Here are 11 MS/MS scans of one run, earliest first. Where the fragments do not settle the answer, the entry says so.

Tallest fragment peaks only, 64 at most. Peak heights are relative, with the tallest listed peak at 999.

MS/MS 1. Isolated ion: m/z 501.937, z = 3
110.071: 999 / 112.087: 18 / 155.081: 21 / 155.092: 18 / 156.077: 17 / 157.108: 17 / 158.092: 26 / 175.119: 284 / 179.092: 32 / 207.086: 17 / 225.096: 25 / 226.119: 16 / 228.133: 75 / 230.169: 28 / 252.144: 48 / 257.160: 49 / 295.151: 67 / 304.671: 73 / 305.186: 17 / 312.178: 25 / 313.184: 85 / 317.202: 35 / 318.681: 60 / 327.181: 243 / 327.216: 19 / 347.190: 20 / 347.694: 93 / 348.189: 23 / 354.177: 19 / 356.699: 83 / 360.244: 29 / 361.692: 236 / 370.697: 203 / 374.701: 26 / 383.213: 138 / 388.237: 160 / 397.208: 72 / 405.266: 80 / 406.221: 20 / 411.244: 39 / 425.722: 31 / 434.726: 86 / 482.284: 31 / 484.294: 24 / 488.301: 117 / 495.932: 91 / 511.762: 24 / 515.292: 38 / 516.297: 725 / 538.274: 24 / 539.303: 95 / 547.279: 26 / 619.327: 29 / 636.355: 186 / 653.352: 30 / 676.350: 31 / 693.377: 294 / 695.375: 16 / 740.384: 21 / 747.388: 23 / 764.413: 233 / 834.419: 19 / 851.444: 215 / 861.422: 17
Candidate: [TMT6plex]-SAQHSAGPGAVHR, probability 75%; else anything else, probability 25%
Peak assignments: 110.071 H immonium, 112.087 R-NH3 immonium, 155.081 int. GP, 157.108 y1-H2O, 158.092 y1-NH3, 175.119 y1, 207.086 int. HS-H2O, 225.096 int. HS, 226.119 int. AGP, 228.133 int. GAV, 230.169 tag ion, 295.151 y2-NH3, 312.178 y2, 317.202 b1, 318.681 y6^2+, 327.181 b4^2+, 347.190 y7^2+, 360.244 a2, 361.692 b5-H2O^2+, 370.697 b5^2+, 388.237 b2, 397.208 b6-H2O^2+, 411.244 y3, 425.722 b7-H2O^2+, 434.726 b7^2+, 482.284 y4, 488.301 a3, 495.932 precursor-H2O^3+, 511.762 b9^2+, 516.297 b3, 538.274 b10-H2O^2+, 539.303 y5, 547.279 b10^2+, 619.327 y6-NH3, 636.355 y6, 653.352 b4, 676.350 y7-NH3, 693.377 y7, 740.384 b5, 747.388 y8-NH3, 764.413 y8, 834.419 y9-NH3, 851.444 y9

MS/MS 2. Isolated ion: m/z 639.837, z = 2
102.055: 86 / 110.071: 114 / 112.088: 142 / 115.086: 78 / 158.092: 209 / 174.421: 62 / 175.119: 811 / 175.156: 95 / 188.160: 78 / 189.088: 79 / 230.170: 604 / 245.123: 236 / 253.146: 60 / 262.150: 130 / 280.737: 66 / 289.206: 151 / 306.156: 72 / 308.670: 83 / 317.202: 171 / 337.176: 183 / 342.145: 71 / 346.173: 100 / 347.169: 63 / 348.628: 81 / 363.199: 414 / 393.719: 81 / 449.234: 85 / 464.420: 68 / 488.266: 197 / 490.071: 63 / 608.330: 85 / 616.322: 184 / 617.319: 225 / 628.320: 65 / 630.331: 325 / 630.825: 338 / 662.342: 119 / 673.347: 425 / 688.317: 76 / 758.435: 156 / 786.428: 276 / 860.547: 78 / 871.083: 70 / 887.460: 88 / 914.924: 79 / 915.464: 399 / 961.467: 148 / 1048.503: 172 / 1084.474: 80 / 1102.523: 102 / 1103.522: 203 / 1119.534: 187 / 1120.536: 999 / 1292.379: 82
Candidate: [TMT6plex]-SGNQGLETSR isolated at M+1, probability 99%
Elemental formula: C48[13C]4H89N16[15N]O20
Calculated mass: 1276.6574 Da
Bonds covered: 8 of 9
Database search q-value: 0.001
Peak assignments: 102.055 E immonium, 112.088 R-NH3 immonium, 158.092 y1-NH3, 175.119 y1, 189.088 int. TS, 230.170 tag ion, 245.123 y2-NH3, 262.150 y2, 289.206 a1, 317.202 b1, 346.173 y3-NH3, 363.199 y3, 488.266 b3, 616.322 b4, 630.331 precursor-H2O^2+, 630.825 precursor-NH3^2+, 662.342 y6, 673.347 b5, 758.435 a6, 786.428 b6, 915.464 b7, 961.467 y9

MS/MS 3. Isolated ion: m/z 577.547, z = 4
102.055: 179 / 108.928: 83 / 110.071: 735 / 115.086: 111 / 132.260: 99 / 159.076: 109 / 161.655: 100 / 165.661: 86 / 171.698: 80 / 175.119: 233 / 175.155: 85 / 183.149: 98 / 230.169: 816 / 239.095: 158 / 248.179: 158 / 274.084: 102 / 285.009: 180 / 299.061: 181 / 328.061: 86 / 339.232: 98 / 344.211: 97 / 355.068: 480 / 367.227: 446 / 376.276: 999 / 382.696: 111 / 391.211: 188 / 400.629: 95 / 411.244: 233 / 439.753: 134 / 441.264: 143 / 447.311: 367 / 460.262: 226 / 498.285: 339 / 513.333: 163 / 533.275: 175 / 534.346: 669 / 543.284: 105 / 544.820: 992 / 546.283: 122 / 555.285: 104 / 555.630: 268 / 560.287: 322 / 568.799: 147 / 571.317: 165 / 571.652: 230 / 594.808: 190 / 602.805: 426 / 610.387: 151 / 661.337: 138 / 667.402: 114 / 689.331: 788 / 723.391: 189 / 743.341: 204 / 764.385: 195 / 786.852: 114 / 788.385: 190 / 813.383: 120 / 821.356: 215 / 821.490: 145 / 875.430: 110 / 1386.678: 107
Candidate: [TMT6plex]-NSEEVSANSSHNSSLSAK[TMT6plex] isolated at M+1, probability 99%
Elemental formula: C88[13C]8H158N26[15N]2O37
Calculated mass: 2305.1552 Da
Bonds covered: 10 of 17
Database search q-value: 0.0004
Peak assignments: 102.055 E immonium, 110.071 H immonium, 230.169 tag ion, 344.211 b1, 376.276 y1, 411.244 y6^2+, 447.311 y2, 534.346 y3, 560.287 b3, 571.317 y9-H2O^2+, 661.337 a4, 689.331 b4, 743.341 b12^2+, 786.852 b13^2+, 788.385 b5, 821.356 b14-H2O^2+, 821.490 y6, 875.430 b6

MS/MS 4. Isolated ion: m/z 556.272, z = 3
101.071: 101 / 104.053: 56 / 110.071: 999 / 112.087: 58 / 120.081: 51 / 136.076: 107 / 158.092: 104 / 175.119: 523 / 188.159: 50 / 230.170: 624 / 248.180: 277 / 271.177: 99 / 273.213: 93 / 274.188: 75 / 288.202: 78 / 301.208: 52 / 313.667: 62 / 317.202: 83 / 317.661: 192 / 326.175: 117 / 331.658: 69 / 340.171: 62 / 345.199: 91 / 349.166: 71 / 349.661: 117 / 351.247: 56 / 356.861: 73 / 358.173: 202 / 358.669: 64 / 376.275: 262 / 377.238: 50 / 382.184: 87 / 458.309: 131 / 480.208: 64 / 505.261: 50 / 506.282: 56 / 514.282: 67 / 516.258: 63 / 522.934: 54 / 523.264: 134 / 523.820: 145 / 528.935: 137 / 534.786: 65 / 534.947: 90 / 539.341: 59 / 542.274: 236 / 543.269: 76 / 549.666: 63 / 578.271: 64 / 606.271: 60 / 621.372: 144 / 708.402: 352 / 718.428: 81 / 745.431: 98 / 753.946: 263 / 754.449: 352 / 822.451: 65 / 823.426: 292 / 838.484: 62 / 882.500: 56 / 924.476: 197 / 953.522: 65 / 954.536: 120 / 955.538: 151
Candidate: [TMT6plex]-DM[Oxidation]NHTN[Deamidated]SYGIIR, probability 99%
Elemental formula: C67[13C]4H112N19[15N]O24S
Calculated mass: 1665.7984 Da
Bonds covered: 9 of 11
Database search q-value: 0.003
Peak assignments: 104.053 M immonium, 110.071 H immonium, 112.087 R-NH3 immonium, 136.076 Y immonium, 158.092 y1-NH3, 175.119 y1, 230.170 tag ion, 271.177 y2-NH3, 288.202 y2, 317.202 a1, 345.199 b1, 458.309 y4, 480.208 b6^2+, 542.274 b3-CH4SO, 606.271 b3, 621.372 y5, 708.402 y6, 823.426 y7, 924.476 y8

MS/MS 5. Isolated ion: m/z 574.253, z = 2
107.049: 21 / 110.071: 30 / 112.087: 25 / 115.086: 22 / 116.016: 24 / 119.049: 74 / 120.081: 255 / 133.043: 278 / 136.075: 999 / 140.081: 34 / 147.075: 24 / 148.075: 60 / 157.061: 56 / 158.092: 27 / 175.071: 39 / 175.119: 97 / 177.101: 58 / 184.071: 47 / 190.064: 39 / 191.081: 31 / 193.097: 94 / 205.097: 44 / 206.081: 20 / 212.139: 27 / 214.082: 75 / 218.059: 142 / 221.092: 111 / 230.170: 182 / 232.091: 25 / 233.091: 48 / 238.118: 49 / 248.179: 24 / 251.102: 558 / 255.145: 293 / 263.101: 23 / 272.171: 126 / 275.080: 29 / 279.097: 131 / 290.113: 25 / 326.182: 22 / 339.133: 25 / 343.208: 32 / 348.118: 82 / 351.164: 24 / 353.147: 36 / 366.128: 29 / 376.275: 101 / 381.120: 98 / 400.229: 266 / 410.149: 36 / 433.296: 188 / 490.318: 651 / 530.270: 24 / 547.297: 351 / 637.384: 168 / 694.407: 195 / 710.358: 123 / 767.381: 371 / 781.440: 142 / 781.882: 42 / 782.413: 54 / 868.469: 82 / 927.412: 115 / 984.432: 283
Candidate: YGC[Carbamidomethyl]GYFGAPR, probability 99%
Elemental formula: C52H70N14O14S
Calculated mass: 1146.4917 Da
Bonds covered: 9 of 9
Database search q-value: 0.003
Peak assignments: 112.087 R-NH3 immonium, 120.081 F immonium, 133.043 C(cam) immonium, 136.075 Y immonium, 158.092 y1-NH3, 175.119 y1, 177.101 int. FG-CO, 190.064 int. GC[Carbamidomethyl]-CO, 193.097 a2, 205.097 int. FG, 218.059 int. GC[Carbamidomethyl], 221.092 b2, 255.145 y2-NH3, 272.171 y2, 275.080 int. GC[Carbamidomethyl]G, 326.182 y3-NH3, 343.208 y3, 381.120 b3, 400.229 y4, 530.270 y5-NH3, 547.297 y5, 710.358 y6, 767.381 y7, 927.412 y8, 984.432 y9

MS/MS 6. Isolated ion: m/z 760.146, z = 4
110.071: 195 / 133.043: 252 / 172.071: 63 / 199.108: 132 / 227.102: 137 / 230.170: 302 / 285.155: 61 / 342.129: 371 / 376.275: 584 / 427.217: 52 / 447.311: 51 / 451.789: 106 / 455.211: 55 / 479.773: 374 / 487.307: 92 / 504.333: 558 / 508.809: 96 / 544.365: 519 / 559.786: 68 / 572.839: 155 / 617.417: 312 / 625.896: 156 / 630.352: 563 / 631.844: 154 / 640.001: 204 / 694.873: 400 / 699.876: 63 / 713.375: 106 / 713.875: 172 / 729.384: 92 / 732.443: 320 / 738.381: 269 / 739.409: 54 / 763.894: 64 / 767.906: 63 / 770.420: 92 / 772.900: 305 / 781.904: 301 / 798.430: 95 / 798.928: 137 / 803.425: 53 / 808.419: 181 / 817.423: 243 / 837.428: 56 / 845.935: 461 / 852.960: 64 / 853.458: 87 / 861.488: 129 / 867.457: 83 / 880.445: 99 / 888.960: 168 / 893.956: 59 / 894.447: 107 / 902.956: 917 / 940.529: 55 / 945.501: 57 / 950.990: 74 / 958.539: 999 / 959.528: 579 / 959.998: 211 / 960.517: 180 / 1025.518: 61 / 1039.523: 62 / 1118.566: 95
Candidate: [TMT6plex]-SK[TMT6plex]VENQDESSAGNLC[Carbamidomethyl]PEDLQK[TMT6plex] isolated at M+2, probability 99%
Elemental formula: C118[13C]12H214N31[15N]3O46S
Calculated mass: 3034.5486 Da
Bonds covered: 16 of 20
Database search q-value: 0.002
Peak assignments: 133.043 C(cam) immonium, 172.071 int. GN, 199.108 int. PE-CO, 227.102 int. PE, 230.170 tag ion, 285.155 int. GNL, 342.129 int. PED, 376.275 y1, 451.789 b4^2+, 455.211 int. PEDL, 479.773 y6^2+, 487.307 y2-NH3, 504.333 y2, 508.809 b5^2+, 559.786 y7^2+, 572.839 b6^2+, 617.417 y3, 630.352 b7^2+, 694.873 b8^2+, 729.384 b9-H2O^2+, 732.443 y4, 772.900 b10-H2O^2+, 781.904 b10^2+, 808.419 b11-H2O^2+, 817.423 b11^2+, 837.428 b12-NH3^2+, 845.935 b12^2+, 861.488 y5, 893.956 b13-H2O^2+, 894.447 b13-NH3^2+, 902.956 b13^2+, 940.529 y6-H2O, 950.990 b14-NH3^2+, 958.539 y6, 1118.566 y7

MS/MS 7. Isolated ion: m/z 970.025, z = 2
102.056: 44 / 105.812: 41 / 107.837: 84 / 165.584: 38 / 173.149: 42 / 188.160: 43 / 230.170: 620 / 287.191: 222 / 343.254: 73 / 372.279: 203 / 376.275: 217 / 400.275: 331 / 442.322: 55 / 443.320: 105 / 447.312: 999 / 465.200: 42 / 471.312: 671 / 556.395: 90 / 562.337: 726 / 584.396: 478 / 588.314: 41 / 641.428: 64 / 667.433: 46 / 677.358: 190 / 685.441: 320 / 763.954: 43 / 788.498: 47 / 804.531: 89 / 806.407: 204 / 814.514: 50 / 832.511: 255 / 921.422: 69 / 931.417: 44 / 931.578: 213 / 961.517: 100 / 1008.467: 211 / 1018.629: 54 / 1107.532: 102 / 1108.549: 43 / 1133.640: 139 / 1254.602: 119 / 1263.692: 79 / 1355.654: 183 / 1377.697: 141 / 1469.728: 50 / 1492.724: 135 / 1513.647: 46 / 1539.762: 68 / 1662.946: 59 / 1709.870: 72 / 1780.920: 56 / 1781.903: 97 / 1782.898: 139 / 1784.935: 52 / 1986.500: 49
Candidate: [TMT6plex]-GLAITFVSDEN[Deamidated]DAK[TMT6plex], probability 99%
Elemental formula: C80[13C]8H141N17[15N]2O29
Calculated mass: 1938.0352 Da
Bonds covered: 12 of 13
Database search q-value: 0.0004
Peak assignments: 102.056 E immonium, 230.170 tag ion, 287.191 b1, 372.279 a2, 376.275 y1, 400.275 b2, 443.320 a3, 447.312 y2, 471.312 b3, 562.337 y3, 584.396 b4, 667.433 b5-H2O, 677.358 y4, 685.441 b5, 806.407 y5, 832.511 b6, 931.578 b7, 961.517 precursor-NH3^2+, 1008.467 y7, 1107.532 y8, 1133.640 b9, 1254.602 y9, 1355.654 y10, 1377.697 b11, 1492.724 b12, 1539.762 y12

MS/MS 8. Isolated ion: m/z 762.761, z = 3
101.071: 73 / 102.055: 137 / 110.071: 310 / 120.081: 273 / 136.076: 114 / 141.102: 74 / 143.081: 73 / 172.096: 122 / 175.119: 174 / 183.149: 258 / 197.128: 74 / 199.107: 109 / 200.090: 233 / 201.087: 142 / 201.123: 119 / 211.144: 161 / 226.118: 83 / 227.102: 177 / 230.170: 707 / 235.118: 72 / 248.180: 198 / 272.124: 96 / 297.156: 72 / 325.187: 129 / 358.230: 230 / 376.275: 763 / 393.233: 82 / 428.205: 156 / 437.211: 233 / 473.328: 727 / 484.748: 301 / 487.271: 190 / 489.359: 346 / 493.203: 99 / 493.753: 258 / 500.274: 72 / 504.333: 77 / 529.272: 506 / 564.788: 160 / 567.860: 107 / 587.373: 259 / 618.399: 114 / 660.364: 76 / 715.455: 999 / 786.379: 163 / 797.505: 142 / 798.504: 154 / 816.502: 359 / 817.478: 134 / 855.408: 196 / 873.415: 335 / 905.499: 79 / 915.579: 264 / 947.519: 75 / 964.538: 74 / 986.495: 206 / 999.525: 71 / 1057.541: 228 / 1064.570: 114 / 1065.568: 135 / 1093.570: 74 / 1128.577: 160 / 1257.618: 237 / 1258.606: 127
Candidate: [TMT6plex]-QEPSDSLAAEIVTPEIK[TMT6plex] isolated at M+1, probability 99%
Elemental formula: C95[13C]8H171N21[15N]2O34
Calculated mass: 2284.2568 Da
Bonds covered: 14 of 16
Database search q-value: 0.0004
Peak assignments: 101.071 Q immonium, 102.055 E immonium, 230.170 tag ion, 272.124 int. AAE, 358.230 b1, 376.275 y1, 487.271 b2, 489.359 y2, 618.399 y3, 715.455 y4, 786.379 b5, 798.504 y5-H2O, 816.502 y5, 855.408 b6-H2O, 873.415 b6, 915.579 y6, 964.538 y16^2+, 986.495 b7, 1057.541 b8, 1128.577 b9, 1257.618 b10

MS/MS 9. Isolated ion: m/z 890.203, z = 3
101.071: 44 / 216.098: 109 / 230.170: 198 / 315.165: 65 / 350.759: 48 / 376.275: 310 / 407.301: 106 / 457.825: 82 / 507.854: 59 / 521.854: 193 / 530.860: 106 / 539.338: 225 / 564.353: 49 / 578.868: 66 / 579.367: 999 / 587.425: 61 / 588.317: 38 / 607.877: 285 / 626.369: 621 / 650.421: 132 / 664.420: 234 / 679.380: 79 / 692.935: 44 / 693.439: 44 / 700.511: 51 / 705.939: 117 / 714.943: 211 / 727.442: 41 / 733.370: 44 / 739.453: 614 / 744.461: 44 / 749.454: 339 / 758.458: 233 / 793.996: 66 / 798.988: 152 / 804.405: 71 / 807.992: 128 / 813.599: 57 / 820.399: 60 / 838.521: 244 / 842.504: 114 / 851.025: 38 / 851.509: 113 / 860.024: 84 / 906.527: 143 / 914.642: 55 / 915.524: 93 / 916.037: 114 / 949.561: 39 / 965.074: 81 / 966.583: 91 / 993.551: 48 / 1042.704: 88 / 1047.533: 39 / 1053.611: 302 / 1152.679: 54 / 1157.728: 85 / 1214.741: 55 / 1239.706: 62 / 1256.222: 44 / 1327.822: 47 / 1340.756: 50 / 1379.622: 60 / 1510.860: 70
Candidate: [TMT6plex]-K[TMT6plex]LLTQN[Deamidated]GITSVSQVISYK[TMT6plex] isolated at M+1, probability 90%
Elemental formula: C112[13C]12H210N25[15N]3O35
Calculated mass: 2666.5827 Da
Bonds covered: 17 of 17
Peak assignments: 101.071 Q immonium, 216.098 int. SQ, 230.170 tag ion, 315.165 int. VSQ, 350.759 b2^2+, 376.275 y1, 407.301 b3^2+, 457.825 b4^2+, 521.854 b5^2+, 539.338 y2, 579.367 b6^2+, 587.425 b1, 607.877 b7^2+, 626.369 y3, 664.420 b8^2+, 700.511 b2, 705.939 b9-H2O^2+, 714.943 b9^2+, 739.453 y4, 749.454 b10-H2O^2+, 758.458 b10^2+, 798.988 b11-H2O^2+, 807.992 b11^2+, 813.599 b3, 838.521 y5, 842.504 b12-H2O^2+, 851.509 b12^2+, 906.527 b13-H2O^2+, 914.642 b4, 949.561 y6-NH3, 965.074 b14^2+, 966.583 y6, 1042.704 b5, 1053.611 y7, 1152.679 y8, 1157.728 b6, 1214.741 b7, 1239.706 y9, 1327.822 b8, 1340.756 y10, 1510.860 y12

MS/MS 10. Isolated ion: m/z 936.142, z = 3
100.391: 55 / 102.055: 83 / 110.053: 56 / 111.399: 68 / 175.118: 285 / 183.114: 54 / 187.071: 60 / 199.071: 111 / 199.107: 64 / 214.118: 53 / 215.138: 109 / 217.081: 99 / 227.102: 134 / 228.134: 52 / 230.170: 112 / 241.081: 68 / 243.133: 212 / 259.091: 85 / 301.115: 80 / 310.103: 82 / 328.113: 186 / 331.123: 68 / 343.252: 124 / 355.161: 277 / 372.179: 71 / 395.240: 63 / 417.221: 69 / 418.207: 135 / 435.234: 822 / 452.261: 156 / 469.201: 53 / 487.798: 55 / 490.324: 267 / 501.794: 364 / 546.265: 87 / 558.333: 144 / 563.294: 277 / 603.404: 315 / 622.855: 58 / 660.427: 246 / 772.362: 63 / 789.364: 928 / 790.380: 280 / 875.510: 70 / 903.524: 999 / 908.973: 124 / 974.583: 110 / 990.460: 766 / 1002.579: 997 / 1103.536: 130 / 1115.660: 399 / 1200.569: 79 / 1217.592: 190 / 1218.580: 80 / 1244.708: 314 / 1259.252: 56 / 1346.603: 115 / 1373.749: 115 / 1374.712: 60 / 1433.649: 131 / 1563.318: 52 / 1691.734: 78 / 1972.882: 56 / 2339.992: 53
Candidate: [TMT6plex]-IFIGENVLEESENLSNPEQPYR, probability 99%
Elemental formula: C121[13C]4H193N30[15N]O42
Calculated mass: 2805.4024 Da
Bonds covered: 15 of 21
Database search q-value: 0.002
Peak assignments: 102.055 E immonium, 175.118 y1, 187.071 int. GE, 199.071 int. ES-H2O, 199.107 int. PE-CO, 214.118 int. NV, 215.138 int. LE-CO, 217.081 int. ES, 227.102 int. PE, 228.134 int. NL, 230.170 tag ion, 241.081 int. EE-H2O, 243.133 int. LE, 259.091 int. EE, 301.115 int. GEN, 331.123 int. SEN, 343.252 b1, 355.161 int. PEQ, 417.221 y3-H2O, 418.207 y3-NH3, 435.234 y3, 469.201 int. NPEQ, 490.324 b2, 546.265 y4-NH3, 563.294 y4, 603.404 b3, 660.427 b4, 772.362 y6-NH3, 875.510 a6, 903.524 b6, 974.583 a7, 990.460 y8, 1002.579 b7, 1103.536 y9, 1115.660 b8, 1200.569 y10-NH3, 1217.592 y10, 1244.708 b9, 1373.749 b10, 1433.649 y12, 1691.734 y14

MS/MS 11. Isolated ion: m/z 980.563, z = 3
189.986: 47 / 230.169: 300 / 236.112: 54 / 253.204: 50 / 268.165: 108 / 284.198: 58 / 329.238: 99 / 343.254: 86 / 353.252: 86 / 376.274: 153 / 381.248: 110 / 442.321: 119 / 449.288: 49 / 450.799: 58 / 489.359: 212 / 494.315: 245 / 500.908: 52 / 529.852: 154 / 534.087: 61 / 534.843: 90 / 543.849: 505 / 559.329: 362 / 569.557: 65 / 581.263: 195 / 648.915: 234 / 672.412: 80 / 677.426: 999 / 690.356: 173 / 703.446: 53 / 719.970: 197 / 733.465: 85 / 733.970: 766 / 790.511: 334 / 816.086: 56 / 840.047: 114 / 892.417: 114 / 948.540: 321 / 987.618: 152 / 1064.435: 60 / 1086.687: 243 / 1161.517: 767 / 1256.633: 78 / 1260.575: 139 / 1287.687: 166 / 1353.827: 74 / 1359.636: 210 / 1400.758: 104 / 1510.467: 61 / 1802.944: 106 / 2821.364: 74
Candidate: [TMT6plex]-LK[TMT6plex]EASVPLGIIVVPGDSDLELC[Carbamidomethyl]R isolated at M+1, probability 99%
Elemental formula: C125[13C]8H226N30[15N]2O39S
Calculated mass: 2937.6615 Da
Bonds covered: 12 of 22
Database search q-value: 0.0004
Peak assignments: 230.169 tag ion, 268.165 int. PLG, 284.198 int. LGI, 343.254 b1, 381.248 int. PLGI, 450.799 b4^2+, 494.315 b5^2+, 534.843 b6-H2O^2+, 543.849 b6^2+, 581.263 y10^2+, 648.915 b8^2+, 677.426 b9^2+, 690.356 y5, 733.970 b10^2+, 790.511 b11^2+, 840.047 b12^2+, 892.417 y7, 987.618 b5, 1086.687 b6, 1161.517 y10, 1260.575 y11

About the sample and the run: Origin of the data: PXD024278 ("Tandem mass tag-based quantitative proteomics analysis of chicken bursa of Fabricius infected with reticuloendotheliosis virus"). The sample was prepared from Gallus gallus. Recorded for this sample: strain: specific-pathogen-free chicken; material: bursa of Fabricius; fraction: 5. Digestion protease: trypsin. Recorded with HCD fragmentation (instrument: Q Exactive Plus).